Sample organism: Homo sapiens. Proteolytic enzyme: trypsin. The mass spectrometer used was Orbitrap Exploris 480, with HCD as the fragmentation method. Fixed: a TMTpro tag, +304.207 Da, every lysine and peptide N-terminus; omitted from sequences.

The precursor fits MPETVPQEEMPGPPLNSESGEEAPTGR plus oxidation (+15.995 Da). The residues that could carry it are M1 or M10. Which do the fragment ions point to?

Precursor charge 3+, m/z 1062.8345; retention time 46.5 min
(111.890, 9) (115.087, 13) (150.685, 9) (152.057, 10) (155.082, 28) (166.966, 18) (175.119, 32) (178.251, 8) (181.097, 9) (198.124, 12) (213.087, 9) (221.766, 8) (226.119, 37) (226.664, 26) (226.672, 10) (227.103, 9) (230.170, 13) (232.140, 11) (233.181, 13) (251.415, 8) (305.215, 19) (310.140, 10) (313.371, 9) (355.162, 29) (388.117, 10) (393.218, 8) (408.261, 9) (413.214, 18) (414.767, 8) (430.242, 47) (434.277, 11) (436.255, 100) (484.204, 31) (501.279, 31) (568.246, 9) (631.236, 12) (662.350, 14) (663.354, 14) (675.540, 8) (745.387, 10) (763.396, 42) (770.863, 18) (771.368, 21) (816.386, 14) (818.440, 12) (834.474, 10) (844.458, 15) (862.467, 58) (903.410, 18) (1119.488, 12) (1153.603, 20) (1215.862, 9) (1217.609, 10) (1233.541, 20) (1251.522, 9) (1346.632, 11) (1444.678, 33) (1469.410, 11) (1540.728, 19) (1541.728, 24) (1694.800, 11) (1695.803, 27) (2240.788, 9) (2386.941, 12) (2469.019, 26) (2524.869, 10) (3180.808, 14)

The site is M10: MPETVPQEEM(+15.99)PGPPLNSESGEEAPTGR. Modification at M10 explains b1 at 436.255, b4 at 763.396 and b5 at 862.467; modification at M1 does not.

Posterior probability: 0.99
Marked peaks: 155.082 int(PG), 175.119 y1, 198.124 int(PQ-CO), 226.119 int(PQ), 227.103 int(PE), 232.140 y2, 305.215 cleaved tag, 355.162 int(PQE), 408.261 a1, 413.214 y4-NH3, 430.242 y4, 436.255 b1, 484.204 int(PQEE), 501.279 y5, 631.236 int(PQEEM(+15.99)), 662.350 b3, 745.387 b4-H2O, 763.396 b4, 770.863 y15++, 771.368 y15++ isotope, 816.386 y8, 834.474 a5, 844.458 b5-H2O, 862.467 b5, 903.410 y9, 1119.488 y11, 1233.541 y12, 1346.632 y13, 1540.728 y15, 1541.728 y15 isotope, 1694.800 y17